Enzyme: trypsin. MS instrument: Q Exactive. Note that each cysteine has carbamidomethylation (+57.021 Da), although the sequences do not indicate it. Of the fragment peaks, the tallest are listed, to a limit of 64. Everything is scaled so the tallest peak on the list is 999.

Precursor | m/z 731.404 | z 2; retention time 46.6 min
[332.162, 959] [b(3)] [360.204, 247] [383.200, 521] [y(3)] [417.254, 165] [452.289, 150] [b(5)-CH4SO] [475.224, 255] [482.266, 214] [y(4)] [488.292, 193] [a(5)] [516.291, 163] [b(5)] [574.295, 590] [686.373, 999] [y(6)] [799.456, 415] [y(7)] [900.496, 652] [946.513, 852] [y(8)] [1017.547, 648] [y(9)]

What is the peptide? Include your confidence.
1. LAM(ox)LAFLGFVVQH [0.99]